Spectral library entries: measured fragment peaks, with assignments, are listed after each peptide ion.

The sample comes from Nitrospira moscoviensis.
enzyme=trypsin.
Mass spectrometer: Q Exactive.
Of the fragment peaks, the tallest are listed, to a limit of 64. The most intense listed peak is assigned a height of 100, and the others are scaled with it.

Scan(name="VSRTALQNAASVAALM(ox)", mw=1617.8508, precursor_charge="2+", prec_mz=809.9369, mass_to_charge=np.array([120.081, 123.080, 127.039, 129.103, 130.066, 130.086, 136.076, 143.143, 145.049, 147.113, 159.078, 159.092, 161.153, 163.060, 166.054, 171.113, 173.093, 181.097, 183.149, 187.108, 191.068, 211.144, 212.104, 213.050, 215.140, 226.120, 241.130, 242.150, 258.145, 279.138, 350.175, 421.214, 471.264, 506.783, 533.282, 541.289, 580.323, 590.834, 628.378, 643.356, 651.398, 679.390, 756.442, 780.412, 781.434, 782.453, 798.466, 826.459, 913.528, 917.469, 941.519, 984.568, 1012.558, 1081.576, 1082.585, 1099.592, 1170.673, 1171.661, 1198.651, 1241.706, 1269.696, 1312.735, 1340.729, 1425.826]), height=np.array([33, 7, 5, 24, 14, 7, 26, 31, 10, 13, 5, 15, 6, 4, 100, 7, 5, 5, 15, 6, 10, 6, 5, 10, 13, 5, 5, 6, 5, 59, 11, 6, 9, 5, 5, 14, 9, 6, 6, 15, 10, 18, 7, 5, 10, 6, 8, 12, 6, 5, 8, 6, 9, 8, 8, 10, 14, 7, 9, 13, 13, 14, 20, 5]), ann=["", "", "", "", "", "", "", "", "", "", "", "", "", "", "y1+", "", "", "", "", "b2+", "", "", "", "", "y2-CH4SO+", "", "", "internal VAA", "internal ASV", "y2+", "y3+", "y4+", "b9++", "b10++", "", "b11-H2O++", "", "b12-H2O++", "b6+", "", "", "", "b7+", "", "", "", "", "", "a9+", "", "b9+", "", "b10+", "b11-H2O+", "b11-H2O+ M+1", "b11+", "", "", "b12+", "a13+", "b13+", "a14+", "b14+", ""])
Chance of being right: 99%

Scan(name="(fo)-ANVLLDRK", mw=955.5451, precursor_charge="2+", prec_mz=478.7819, mass_to_charge=np.array([70.066, 72.082, 74.061, 84.045, 84.082, 86.097, 87.056, 88.040, 95.061, 100.040, 101.072, 102.056, 110.072, 112.087, 115.087, 120.081, 122.097, 129.103, 130.087, 136.076, 143.118, 147.113, 157.134, 159.005, 175.120, 185.166, 186.088, 187.144, 194.115, 196.073, 199.181, 201.124, 214.083, 215.140, 218.151, 246.156, 247.071, 251.089, 251.125, 253.105, 255.122, 265.105, 267.121, 268.130, 285.156, 303.214, 307.116, 313.151, 331.234, 403.232, 408.228, 418.243, 422.226, 471.232, 516.314, 531.327, 556.322, 584.317, 588.310, 631.384, 644.410, 687.374, 719.382, 744.474]), height=np.array([45, 97, 15, 15, 50, 100, 20, 5, 9, 6, 10, 10, 22, 5, 4, 15, 6, 51, 15, 71, 5, 20, 6, 5, 9, 4, 4, 30, 13, 4, 4, 5, 37, 8, 6, 6, 4, 10, 23, 4, 12, 5, 7, 6, 19, 12, 28, 16, 4, 8, 8, 7, 13, 12, 11, 23, 6, 11, 8, 5, 30, 4, 4, 6]), ann=["", "imm. V", "", "", "imm. K-NH3", "imm. L/I", "imm. N", "imm. D", "", "b1+", "", "", "", "imm. R-NH3", "", "", "", "y1-H2O+", "y1-NH3+", "", "", "y1+", "", "", "", "", "a2+", "", "", "b2-H2O+", "", "", "b2+", "", "", "", "", "", "", "", "", "", "", "", "a3+", "y2+", "", "b3+", "", "", "b4-H2O+", "y3+", "", "", "", "y4+", "", "", "", "", "y5+", "", "", ""])
Chance of being right: 85%